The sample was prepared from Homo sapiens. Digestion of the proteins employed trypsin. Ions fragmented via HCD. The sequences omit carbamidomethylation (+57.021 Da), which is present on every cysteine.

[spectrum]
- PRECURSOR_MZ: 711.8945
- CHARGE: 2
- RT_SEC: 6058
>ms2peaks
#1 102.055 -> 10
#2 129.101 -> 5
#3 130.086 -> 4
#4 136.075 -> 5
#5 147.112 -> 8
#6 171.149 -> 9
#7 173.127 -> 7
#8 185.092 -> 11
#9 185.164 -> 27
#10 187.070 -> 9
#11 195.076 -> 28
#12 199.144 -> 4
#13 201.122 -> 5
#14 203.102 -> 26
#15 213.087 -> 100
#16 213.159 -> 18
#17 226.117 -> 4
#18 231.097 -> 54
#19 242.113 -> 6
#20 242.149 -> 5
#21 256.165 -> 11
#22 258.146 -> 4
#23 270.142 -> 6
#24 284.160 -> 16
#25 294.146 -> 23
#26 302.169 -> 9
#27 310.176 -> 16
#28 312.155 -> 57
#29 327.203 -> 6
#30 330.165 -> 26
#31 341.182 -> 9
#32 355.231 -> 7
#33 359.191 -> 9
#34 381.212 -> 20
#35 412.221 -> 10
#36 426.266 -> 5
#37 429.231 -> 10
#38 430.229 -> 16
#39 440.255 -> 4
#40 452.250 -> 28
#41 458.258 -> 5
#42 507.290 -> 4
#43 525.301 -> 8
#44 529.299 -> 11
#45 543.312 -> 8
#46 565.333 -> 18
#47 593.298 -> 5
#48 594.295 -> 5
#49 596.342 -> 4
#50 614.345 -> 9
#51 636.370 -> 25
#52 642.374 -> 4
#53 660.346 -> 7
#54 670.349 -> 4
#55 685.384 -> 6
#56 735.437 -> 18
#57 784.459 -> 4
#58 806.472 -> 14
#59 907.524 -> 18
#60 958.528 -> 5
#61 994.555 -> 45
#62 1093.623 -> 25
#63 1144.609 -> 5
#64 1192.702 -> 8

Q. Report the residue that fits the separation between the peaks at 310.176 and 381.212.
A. Measured gap 71.036 versus residue mass 71.037: a match to alanine (A).

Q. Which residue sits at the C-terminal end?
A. Lysine (K)

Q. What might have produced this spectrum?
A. (+42.01)-STVVSTAVALAAYK, confident, 99%

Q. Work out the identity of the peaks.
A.
147.112 → y1
310.176 → y2
381.212 → y3
452.250 → y4
565.333 → y5
636.370 → y6
735.437 → y7
806.472 → y8
907.524 → y9
994.555 → y10
1093.623 → y11
1192.702 → y12
231.097 → b2
330.165 → b3
429.231 → b4
129.101 → y1-H2O
130.086 → y1-NH3
213.087 → b2-H2O
312.155 → b3-H2O
102.055 → a1
203.102 → a2
302.169 → a3
171.149 → int. VV-CO
173.127 → int. TV-CO
199.144 → int. VV
201.122 → int. TV
242.149 → int. AVA
256.165 → int. ALA
327.203 → int. ALAA
355.231 → int. AVAL
359.191 → int. VSTA
136.075 → immonium Y

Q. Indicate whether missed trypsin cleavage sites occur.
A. Missed sites: 0.

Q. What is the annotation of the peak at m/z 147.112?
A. The peak at m/z 147.112 comes from y1, that is, the last residue (K), charge 1+.

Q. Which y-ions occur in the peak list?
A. y1, y2, y3, y4, y5, y6, y7, y8, y9, y10, y11 and y12.